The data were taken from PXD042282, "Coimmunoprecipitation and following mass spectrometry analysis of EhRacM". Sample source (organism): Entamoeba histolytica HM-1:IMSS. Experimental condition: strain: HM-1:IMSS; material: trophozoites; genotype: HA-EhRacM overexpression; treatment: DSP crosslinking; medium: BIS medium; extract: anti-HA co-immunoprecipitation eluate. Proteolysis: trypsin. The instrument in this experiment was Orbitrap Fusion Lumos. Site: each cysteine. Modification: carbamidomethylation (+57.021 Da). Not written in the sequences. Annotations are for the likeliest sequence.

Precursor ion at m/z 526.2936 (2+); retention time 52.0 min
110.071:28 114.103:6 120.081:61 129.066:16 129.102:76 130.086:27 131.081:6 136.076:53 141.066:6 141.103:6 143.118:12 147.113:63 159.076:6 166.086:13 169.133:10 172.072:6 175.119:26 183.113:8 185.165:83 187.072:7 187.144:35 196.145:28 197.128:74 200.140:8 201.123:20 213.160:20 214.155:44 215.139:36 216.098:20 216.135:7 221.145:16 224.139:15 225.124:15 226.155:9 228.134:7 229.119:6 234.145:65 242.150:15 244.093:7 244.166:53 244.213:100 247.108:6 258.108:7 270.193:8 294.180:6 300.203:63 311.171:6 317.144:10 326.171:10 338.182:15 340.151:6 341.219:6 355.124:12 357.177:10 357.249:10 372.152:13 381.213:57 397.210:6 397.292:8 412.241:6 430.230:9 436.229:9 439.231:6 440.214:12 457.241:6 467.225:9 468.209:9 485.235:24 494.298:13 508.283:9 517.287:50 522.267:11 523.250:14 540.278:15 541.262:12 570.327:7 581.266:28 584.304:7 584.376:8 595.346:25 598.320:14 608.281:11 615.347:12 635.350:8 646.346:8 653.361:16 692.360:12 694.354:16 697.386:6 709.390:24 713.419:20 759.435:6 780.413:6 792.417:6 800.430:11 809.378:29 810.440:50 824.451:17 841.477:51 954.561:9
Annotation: 147.113 (y_1) | 234.145 (y_2) | 381.213 (y_3) | 494.298 (y_4) | 595.346 (y_5) | 709.390 (y_6) | 810.440 (y_7) | 242.150 (b_2) | 457.241 (b_4) | 129.102 (y_1-H2O) | 130.086 (y_1-NH3) | 216.135 (y_2-H2O) | 692.360 (y_6-NH3) | 397.210 (y_7-NH3(2+)) | 224.139 (b_2-H2O) | 225.124 (b_2-NH3) | 326.171 (b_3-NH3) | 439.231 (b_4-H2O) | 440.214 (b_4-NH3) | 540.278 (b_5-H2O) | 541.262 (b_5-NH3) | 653.361 (b_6-H2O) | 800.430 (b_7-H2O) | 214.155 (a_2) | 517.287 (parent-H2O(2+)) | 317.144 (internal TNT) | 430.230 (internal LTNT) | 120.081 (imm F)
Match: QLTNTIFSK
Conf.: 99%
Modified residues: none
Matched intensity: 37%
Backbone bonds with an ion: 7 of 8
Species: Entamoeba histolytica